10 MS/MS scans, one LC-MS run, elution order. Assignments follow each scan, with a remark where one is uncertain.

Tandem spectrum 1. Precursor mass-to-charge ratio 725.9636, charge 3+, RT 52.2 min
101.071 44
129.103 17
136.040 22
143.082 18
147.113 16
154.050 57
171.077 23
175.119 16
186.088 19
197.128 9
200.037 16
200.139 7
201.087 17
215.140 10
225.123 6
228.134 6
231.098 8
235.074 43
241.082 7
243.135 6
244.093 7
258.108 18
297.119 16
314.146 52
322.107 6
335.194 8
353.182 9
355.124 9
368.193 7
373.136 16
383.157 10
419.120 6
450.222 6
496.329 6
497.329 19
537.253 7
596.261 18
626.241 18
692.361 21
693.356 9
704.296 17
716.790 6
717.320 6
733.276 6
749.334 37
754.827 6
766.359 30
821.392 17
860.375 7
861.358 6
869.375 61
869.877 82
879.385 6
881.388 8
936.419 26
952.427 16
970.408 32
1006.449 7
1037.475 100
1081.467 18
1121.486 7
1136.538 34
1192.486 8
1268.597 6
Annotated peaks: 147.113 [y1] | 335.194 [y3] | 450.222 [y4] | 537.253 [y5] | 749.334 [y7] | 1121.486 [y10] | 869.375 [y15++] | 970.408 [y17++] | 235.074 [b2] | 322.107 [b3] | 129.103 [y1-H2O] | 860.375 [y8-H2O] | 861.358 [y8-NH3] | 754.827 [y13-NH3++] | 171.077 [b2-CH4SO] | 258.108 [b3-CH4SO] | 373.136 [b4-CH4SO] | 419.120 [b4-H2O] | 101.071 [imm(Q)] | 869.877 [y15++ isotope]
Possible sequences:
1) SM[Oxidation]SDPDQEFDKEPDSDSTK isolated at M+2 (0.99)
Modifications: oxidation on M2; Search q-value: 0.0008; Neutral mass: 2174.869 Da (M+2 peak)

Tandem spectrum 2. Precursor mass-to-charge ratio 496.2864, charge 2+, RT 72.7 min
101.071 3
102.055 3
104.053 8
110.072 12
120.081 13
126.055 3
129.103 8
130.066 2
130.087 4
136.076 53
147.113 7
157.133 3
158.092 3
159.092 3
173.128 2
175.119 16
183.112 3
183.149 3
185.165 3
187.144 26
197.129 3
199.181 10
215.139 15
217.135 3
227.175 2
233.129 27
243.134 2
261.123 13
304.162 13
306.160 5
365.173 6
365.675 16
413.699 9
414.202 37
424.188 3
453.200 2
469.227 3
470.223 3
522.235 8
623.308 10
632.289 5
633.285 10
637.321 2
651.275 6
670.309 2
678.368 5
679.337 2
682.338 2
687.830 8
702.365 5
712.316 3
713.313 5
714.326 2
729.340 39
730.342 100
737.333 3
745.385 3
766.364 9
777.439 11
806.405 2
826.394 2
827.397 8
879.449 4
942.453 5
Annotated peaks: 147.113 [y1] | 678.368 [y6] | 777.439 [y7] | 215.139 [b2] | 129.103 [y1-H2O] | 130.087 [y1-NH3] | 197.129 [b2-H2O] | 187.144 [a2] | 102.055 [imm(E)]
Possible sequences:
1) TIVTTIESK (0.45)
2) something unlisted (0.55)
Neutral mass: 990.558 Da

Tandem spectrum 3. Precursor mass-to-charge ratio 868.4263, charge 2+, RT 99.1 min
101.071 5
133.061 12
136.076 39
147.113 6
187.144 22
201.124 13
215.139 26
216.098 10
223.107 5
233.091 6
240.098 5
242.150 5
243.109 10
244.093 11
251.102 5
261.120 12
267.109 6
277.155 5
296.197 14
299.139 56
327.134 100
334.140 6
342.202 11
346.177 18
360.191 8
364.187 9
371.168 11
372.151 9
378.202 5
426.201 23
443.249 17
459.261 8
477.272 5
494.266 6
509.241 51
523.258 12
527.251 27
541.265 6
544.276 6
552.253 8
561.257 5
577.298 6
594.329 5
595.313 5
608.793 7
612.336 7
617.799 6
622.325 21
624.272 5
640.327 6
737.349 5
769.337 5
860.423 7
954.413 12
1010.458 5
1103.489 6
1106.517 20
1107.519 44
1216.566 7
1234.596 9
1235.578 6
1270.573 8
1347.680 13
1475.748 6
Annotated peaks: 133.061 [y1] | 261.120 [y2] | 267.109 [b2] | 860.423 [b7] | 561.257 [b9++] | 1234.596 [b10] | 617.799 [b10++] | 1347.680 [b11] | 1475.748 [b12] | 243.109 [y2-H2O] | 244.093 [y2-NH3] | 371.168 [y3-H2O] | 372.151 [y3-NH3] | 1103.489 [b9-H2O] | 552.253 [b9-H2O++] | 1216.566 [b10-H2O] | 608.793 [b10-H2O++] | 101.071 [imm(Q)]
Possible sequences:
1) EHLTEHLC[Carbamidomethyl]TIIQQN (0.90)
Modifications: carbamidomethylation on C8; Precursor error: +1.2 ppm; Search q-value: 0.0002; Neutral mass: 1734.838 Da

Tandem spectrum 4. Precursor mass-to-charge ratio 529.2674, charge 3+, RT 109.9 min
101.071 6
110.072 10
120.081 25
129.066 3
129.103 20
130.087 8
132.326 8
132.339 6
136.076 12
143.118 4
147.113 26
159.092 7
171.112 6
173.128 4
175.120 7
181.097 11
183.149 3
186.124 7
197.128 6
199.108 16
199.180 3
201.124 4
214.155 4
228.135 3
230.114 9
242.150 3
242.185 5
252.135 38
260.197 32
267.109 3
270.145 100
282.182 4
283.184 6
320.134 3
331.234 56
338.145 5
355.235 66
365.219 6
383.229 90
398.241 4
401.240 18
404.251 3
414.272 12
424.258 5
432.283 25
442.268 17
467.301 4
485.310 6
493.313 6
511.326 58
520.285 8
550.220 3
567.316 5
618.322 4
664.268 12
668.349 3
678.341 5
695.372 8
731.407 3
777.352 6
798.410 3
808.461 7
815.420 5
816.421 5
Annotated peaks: 147.113 [y1] | 260.197 [y2] | 404.251 [y4] | 567.316 [y5] | 695.372 [y6] | 808.461 [y7] | 267.109 [b2] | 338.145 [b3] | 664.268 [b6] | 777.352 [b7] | 129.103 [y1-H2O] | 130.087 [y1-NH3] | 242.185 [y2-H2O] | 678.341 [y6-NH3] | 320.134 [b3-H2O] | 101.071 [imm(Q)] | 110.072 [imm(H)] | 136.076 [imm(Y)]
Possible sequences:
1) HEAPDNLLQYSGIK isolated at M+1 (0.80)
2) HEAPDN[Deamidated]LLQYSGIK (0.05)
3) something unlisted (0.15)
The extra dalton could be deamidation or an isotope peak.
Neutral mass: 1584.780 Da (M+1 peak)

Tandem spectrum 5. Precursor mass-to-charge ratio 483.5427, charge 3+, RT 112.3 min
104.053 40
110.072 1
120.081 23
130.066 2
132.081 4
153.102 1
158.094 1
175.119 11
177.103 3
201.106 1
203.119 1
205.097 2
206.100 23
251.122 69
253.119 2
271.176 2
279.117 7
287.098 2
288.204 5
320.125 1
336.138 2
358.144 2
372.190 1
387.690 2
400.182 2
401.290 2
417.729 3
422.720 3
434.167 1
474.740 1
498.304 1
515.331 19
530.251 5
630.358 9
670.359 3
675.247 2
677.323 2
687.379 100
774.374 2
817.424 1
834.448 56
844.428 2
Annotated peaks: 175.119 [y1] | 530.251 [y4] | 677.323 [y5] | 774.374 [y6] | 387.690 [y6++] | 358.144 [b3] | 675.247 [b6] | 158.094 [y1-NH3] | 201.106 [a2] | 104.053 [imm(M)] | 110.072 [imm(H)] | 120.081 [imm(F)]
Possible sequences:
1) PMEMADPFSMHR (0.75)
2) something unlisted (0.25)
Neutral mass: 1447.606 Da

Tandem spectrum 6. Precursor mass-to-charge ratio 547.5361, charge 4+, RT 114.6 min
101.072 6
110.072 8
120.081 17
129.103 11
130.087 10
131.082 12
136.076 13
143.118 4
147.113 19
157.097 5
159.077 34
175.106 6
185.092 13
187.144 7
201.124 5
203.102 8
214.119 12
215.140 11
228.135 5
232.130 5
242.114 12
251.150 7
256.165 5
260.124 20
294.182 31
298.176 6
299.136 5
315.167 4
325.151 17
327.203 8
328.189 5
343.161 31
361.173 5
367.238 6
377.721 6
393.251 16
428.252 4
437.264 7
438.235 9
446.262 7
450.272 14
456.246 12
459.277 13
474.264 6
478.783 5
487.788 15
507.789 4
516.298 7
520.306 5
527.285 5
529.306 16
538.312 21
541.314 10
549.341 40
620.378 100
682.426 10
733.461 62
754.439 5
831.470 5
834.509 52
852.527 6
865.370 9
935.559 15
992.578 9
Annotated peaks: 147.113 [y1] | 865.370 [y7] | 251.150 [b2] | 328.189 [b6++] | 754.439 [b7] | 377.721 [b7++] | 541.314 [b10++] | 129.103 [y1-H2O] | 130.087 [y1-NH3] | 242.114 [y4-NH3++] | 299.136 [y5-H2O++] | 101.072 [imm(Q)] | 110.072 [imm(H)] | 136.076 [imm(Y)]
Possible sequences:
1) IHPHGLVLVDLQSYN[Deamidated]DHTK (0.60)
2) something unlisted (0.40)
Neutral mass: 2186.115 Da

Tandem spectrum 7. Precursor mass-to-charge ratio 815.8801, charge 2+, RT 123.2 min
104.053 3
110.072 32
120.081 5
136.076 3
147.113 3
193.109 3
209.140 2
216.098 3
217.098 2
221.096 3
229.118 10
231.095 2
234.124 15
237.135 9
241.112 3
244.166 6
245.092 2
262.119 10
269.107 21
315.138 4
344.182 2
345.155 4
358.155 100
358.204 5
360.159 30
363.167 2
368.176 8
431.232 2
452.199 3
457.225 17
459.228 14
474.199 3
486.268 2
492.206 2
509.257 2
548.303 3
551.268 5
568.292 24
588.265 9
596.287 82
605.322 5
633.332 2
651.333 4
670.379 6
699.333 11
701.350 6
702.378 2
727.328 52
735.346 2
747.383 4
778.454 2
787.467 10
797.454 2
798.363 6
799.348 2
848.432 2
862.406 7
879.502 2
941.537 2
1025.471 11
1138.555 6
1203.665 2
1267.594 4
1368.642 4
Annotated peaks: 147.113 [y1] | 244.166 [y2] | 486.268 [y4] | 633.332 [y5] | 747.383 [y6] | 862.406 [y7] | 1025.471 [y8] | 1138.555 [y9] | 1267.594 [y10] | 1368.642 [y11] | 262.119 [b2] | 363.167 [b3] | 492.206 [b4] | 245.092 [b2-NH3] | 345.155 [b3-H2O] | 474.199 [b4-H2O] | 588.265 [b5-NH3] | 234.124 [a2] | 120.081 [imm(F)] | 136.076 [imm(Y)]
Possible sequences:
1) NFTELYDNFQNPK isolated at M+1 (0.99)
Modifications: none; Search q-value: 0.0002; Neutral mass: 1629.746 Da (M+1 peak)

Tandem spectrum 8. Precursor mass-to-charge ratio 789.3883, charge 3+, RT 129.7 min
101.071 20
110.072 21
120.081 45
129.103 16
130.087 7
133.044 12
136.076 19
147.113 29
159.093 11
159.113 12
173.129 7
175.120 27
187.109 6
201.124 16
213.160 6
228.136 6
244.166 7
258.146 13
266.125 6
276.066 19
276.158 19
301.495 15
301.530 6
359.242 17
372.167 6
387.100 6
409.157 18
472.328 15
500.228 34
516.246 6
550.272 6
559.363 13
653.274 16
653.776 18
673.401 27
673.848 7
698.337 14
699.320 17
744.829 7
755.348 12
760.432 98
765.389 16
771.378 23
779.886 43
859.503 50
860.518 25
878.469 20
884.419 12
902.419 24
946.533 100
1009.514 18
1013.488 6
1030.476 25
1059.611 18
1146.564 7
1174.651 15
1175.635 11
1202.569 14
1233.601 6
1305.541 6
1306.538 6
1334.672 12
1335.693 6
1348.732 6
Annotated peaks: 175.120 [y1] | 359.242 [y3] | 472.328 [y4] | 559.363 [y5] | 673.401 [y6] | 760.432 [y7] | 859.503 [y8] | 946.533 [y9] | 1059.611 [y10] | 1174.651 [y11] | 1334.672 [y12] | 372.167 [b3] | 500.228 [b4] | 698.337 [b6] | 755.348 [b7] | 902.419 [b8] | 1030.476 [b9] | 1305.541 [b11] | 653.274 [b11++] | 884.419 [b8-H2O] | 744.829 [b13-NH3++] | 159.113 [internal-SV-CO] | 173.129 [internal-LS-CO] | 187.109 [internal-SV] | 201.124 [internal-LS] | 266.125 [internal-HQ] | 276.066 [internal-C[Carbamidomethyl]D] | 101.071 [imm(Q)] | 110.072 [imm(H)] | 120.081 [imm(F)] | 133.044 [imm(C(cam))] | 653.776 [b11++ isotope] | 1306.538 [b11 isotope]
Possible sequences:
1) FSHQPTGFQC[Carbamidomethyl]DLSVSNSIAIR isolated at M+2 (0.99)
Modifications: carbamidomethylation on C10; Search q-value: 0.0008; Neutral mass: 2365.143 Da (M+2 peak)

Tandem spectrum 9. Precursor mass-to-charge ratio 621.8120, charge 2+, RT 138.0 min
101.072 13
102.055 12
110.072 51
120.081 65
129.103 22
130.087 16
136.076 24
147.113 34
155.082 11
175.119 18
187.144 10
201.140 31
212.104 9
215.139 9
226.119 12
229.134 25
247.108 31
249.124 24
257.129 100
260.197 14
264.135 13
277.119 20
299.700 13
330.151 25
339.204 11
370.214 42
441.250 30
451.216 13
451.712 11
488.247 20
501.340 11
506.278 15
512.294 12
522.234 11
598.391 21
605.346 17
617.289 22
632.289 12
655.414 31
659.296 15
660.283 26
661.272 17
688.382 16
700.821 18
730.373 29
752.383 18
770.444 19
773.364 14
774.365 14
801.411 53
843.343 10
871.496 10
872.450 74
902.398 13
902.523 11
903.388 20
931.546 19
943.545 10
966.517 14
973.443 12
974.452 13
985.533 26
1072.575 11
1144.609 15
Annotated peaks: 175.119 [y1] | 506.278 [y4] | 605.346 [y5] | 752.383 [y6] | 966.517 [y8] | 277.119 [b2] | 688.382 [y6-CH4SO] | 902.523 [y8-CH4SO] | 249.124 [a2] | 102.055 [imm(E)] | 120.081 [imm(F)]
Possible sequences:
1) FETLM[Oxidation]VSLMR (0.75)
2) something unlisted (0.25)
Neutral mass: 1241.609 Da

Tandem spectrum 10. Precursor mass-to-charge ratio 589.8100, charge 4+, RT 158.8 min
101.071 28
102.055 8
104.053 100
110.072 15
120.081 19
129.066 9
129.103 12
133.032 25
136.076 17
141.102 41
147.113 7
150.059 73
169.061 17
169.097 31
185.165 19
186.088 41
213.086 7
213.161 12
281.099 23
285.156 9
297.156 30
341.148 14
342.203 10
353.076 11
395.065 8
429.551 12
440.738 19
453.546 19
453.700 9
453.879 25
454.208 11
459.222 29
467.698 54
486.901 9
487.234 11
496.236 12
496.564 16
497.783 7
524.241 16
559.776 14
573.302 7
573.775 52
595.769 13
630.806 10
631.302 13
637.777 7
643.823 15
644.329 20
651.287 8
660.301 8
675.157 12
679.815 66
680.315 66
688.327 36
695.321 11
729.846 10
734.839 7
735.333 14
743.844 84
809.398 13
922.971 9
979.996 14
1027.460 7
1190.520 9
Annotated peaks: 147.113 [y1] | 922.971 [y15++] | 979.996 [y16++] | 186.088 [b2] | 285.156 [b3] | 129.103 [y1-H2O] | 169.061 [b2-NH3] | 101.071 [imm(Q)] | 102.055 [imm(E)] | 110.072 [imm(H)] | 136.076 [imm(Y)]
Possible sequences:
1) GQVLNSDELHELYEGLK[Carbamidomethyl]LNK (0.20)
2) GQVLNSDELH[Carbamidomethyl]ELYEGLKLNK (0.05)
3) something unlisted (0.75)
The fragments leave the site open.
Neutral mass: 2355.211 Da

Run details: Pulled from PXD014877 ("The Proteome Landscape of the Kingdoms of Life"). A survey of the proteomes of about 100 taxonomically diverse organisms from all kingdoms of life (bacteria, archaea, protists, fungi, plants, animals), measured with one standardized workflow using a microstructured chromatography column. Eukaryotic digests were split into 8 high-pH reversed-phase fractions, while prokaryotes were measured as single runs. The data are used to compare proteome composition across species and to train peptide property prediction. Recorded for this sample: organism: Gallus gallus; fraction: high-pH fraction 7. Proteolytic enzyme: trypsin. Acquisition details: instrument Q Exactive, fragmentation HCD.